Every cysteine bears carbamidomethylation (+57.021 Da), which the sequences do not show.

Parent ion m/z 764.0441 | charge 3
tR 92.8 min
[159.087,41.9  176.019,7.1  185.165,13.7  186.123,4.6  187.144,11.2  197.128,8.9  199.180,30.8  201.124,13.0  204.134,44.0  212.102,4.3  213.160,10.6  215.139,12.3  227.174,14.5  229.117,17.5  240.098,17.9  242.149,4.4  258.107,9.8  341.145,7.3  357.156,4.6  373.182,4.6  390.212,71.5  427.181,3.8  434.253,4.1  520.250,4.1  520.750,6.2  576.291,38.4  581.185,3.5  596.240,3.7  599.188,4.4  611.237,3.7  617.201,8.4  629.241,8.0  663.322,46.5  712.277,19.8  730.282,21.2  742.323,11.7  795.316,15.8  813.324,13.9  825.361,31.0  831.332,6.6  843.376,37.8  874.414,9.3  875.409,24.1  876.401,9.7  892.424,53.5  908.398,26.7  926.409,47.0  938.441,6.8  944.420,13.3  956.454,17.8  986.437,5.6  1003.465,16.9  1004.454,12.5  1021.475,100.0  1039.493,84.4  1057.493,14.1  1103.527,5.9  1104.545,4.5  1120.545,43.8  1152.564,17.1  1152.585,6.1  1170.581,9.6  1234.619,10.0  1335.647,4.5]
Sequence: LIN[Ammonia-loss]DTSDTLTLVEQTSWWGK (confidence 70%) / anything else (confidence 30%)
Neutral mass: 2289.110 Da
Interpreted peaks:
| m/z | ion |
|---|---|
| 185.165 | internal-LV-CO |
| 186.123 | y2-H2O+ |
| 187.144 | internal-TL-CO |
| 197.128 | internal-TL-H2O |
| 199.180 | a2+ |
| 201.124 | internal-VE-CO |
| 204.134 | y2+ |
| 213.160 | internal-LV |
| 215.139 | internal-TL |
| 227.174 | b2+ |
| 229.117 | internal-VE |
| 240.098 | internal-EQ-H2O |
| 258.107 | internal-EQ |
| 373.182 | y3-NH3+ |
| 390.212 | y3+ |
| 427.181 | internal-IN[Ammonia-loss]DT |
| 576.291 | y4+ |
| 663.322 | y5+ |
| 742.323 | b7+ |
| 825.361 | b8-H2O+ |
| 843.376 | b8+ |
| 874.414 | y7-H2O+ |
| 875.409 | y7-NH3+ |
| 892.424 | y7+ |
| 938.441 | b9-H2O+ |
| 956.454 | b9+ |
| 1003.465 | y8-H2O+ |
| 1004.454 | y8-NH3+ |
| 1021.475 | y8+ |
| 1039.493 | b10-H2O+ |
| 1057.493 | b10+ |
| 1103.527 | y9-NH3+ |
| 1120.545 | y9+ |
| 1152.585 | b11-H2O+ |
| 1170.581 | b11+ |

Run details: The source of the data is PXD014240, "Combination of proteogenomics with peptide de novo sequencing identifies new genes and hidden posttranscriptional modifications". The sample derives from Sordaria macrospora. Conditions of this sample: strain: R19027 (wild type); genotype: wild type; genome: PRJNA391581; material: mycelium; time: 7 days; medium: BMM liquid medium; method: trypsin digestion, pH 8. Enzymatic digestion was performed using trypsin.